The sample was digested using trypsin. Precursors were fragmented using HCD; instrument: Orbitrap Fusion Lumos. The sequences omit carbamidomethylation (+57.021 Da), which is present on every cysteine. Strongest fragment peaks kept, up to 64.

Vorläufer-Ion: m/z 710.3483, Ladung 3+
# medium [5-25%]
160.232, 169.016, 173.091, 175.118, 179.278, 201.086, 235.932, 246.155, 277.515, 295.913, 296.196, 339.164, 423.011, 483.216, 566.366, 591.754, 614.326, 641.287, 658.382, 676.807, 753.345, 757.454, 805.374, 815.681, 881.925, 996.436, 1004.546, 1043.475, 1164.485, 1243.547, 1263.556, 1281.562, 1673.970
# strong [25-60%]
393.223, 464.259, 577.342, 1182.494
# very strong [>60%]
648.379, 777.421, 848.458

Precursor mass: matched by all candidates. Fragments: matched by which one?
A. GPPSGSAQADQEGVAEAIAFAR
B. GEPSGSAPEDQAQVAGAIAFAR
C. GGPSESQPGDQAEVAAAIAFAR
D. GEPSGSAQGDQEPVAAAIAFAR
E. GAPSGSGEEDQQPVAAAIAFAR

Chosen: A (GPPSGSAQADQEGVAEAIAFAR). Matched b and y ions per candidate: 15 for A, 6 for B, 6 for C, 6 for D and 6 for E.

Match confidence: almost certain
Fragment annotation: 173.091 (internal-AE-CO) | 175.118 (y1) | 201.086 (internal-AE) | 246.155 (y2) | 339.164 (b4) | 393.223 (y3) | 464.259 (y4) | 483.216 (b6) | 577.342 (y5) | 648.379 (y6) | 753.345 (b9) | 777.421 (y7) | 848.458 (y8) | 996.436 (b11) | 1004.546 (y10) | 1164.485 (b13-H2O) | 1182.494 (b13) | 1263.556 (b14-H2O) | 1281.562 (b14)